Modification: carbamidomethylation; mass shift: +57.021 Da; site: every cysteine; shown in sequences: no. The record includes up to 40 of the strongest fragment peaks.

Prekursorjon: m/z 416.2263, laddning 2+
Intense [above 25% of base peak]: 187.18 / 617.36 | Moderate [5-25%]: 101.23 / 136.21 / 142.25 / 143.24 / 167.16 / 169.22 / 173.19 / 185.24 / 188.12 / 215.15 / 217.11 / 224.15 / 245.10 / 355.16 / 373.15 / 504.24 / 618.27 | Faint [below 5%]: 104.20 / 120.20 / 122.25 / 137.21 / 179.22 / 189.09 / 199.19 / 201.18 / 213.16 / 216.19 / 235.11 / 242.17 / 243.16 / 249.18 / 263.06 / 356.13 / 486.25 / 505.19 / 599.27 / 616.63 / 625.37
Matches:
1. TILMMGR[Label:13C(6)15N(4)] [almost certain]
Modifications: a heavy SILAC label on R7; Matched intensity: 69%; Cleavages seen: 5 of 6; Residues the ladder does not order: T1-I2
What each peak is: 185.24 y1 | 242.17 y2 | 373.15 y3 | 504.24 y4 | 617.36 y5 | 215.15 b2 | 167.16 y1-18 | 224.15 y2-18 | 355.16 y3-18 | 486.25 y4-18 | 599.27 y5-18 | 187.18 a2 | 104.20 imm(M) | 505.19 y4 iso1 | 618.27 y5 iso1

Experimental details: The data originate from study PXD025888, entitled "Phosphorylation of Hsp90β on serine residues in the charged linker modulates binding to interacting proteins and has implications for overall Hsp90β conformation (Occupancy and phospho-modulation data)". The sample comes from Homo sapiens. The mass spectrometer was Orbitrap Fusion. Fragments were measured at unit resolution, so match them within 0.5 m/z.